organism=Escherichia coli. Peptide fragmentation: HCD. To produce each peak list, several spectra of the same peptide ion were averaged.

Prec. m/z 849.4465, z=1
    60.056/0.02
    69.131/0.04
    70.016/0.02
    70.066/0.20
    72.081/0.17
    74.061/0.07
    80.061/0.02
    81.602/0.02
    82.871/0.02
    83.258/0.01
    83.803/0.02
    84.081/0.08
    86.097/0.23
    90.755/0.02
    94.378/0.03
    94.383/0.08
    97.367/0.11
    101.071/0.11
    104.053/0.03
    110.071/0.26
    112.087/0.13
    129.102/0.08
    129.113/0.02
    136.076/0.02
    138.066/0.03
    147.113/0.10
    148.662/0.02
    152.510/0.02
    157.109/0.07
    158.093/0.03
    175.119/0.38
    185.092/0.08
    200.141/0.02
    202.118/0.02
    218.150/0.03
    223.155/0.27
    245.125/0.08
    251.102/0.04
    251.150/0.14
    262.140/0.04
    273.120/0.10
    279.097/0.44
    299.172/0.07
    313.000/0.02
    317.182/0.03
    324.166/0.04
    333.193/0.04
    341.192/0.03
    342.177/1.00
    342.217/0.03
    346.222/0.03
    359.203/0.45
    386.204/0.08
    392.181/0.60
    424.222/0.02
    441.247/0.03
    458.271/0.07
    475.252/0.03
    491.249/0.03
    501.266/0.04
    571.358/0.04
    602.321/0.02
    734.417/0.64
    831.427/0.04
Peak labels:
mz,ion
70.07,P immonium
72.08,V immonium
86.10,L/I immonium
112.09,R-NH3 immonium
129.11,R immonium
136.08,Y immonium
157.11,y1-H2O
175.12,y1
185.09,PS internal
251.10,a2
279.10,b2
341.19,y3-H2O
359.20,y3
392.18,b3
441.25,y4-NH3
458.27,y4
491.25,b4
571.36,y5
734.42,y6
831.43,prec-H2O
Best hit: DYLVPSR
Confidence: near certain
Alternatives: nothing close
Mods: none
Calculated monoisotopic mass: 848.4392 Da
Explained intensity: 52%
Protein: Aspartate--tRNA ligase (aspS, P21889)
Protein positions: 175-181